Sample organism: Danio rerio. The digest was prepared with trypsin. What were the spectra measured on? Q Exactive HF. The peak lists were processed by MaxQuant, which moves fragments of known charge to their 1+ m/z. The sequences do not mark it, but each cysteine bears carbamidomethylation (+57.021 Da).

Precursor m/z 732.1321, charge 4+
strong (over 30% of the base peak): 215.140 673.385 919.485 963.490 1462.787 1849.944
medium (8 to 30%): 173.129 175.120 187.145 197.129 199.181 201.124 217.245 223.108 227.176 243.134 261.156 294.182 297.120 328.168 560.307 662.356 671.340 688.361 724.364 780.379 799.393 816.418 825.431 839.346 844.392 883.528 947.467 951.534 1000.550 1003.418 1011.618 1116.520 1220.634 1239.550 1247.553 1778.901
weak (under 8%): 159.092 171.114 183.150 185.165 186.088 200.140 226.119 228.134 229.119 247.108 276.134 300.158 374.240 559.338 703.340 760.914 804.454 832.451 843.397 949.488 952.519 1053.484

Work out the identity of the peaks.
y2 +NK (261.156) | y3 +I (374.240) | y5 +GE (560.307) | y6 +Q (688.361) | y7 +Q (816.418) | y8 +F (963.490) | y12 2+ (703.340) | b5 (559.338) | b6 +N (673.385) | b8 +PL (883.528) | b9 +K (1011.618) | b14 2+ (760.914) | b15 2+ +E (825.431) | b16 +E (1778.901) | b17 +A (1849.944) | y6-NH3 (671.340) | y7-NH3 (799.393) | internal-GEI (300.158)

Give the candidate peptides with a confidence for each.
* RAAFINPLKPEGPEEEAIFQQGEINK, probability 99%

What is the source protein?
Acyl-CoA thioesterase 9, tandem duplicate 1 (acot9.1, F1R961), residues 216 to 241.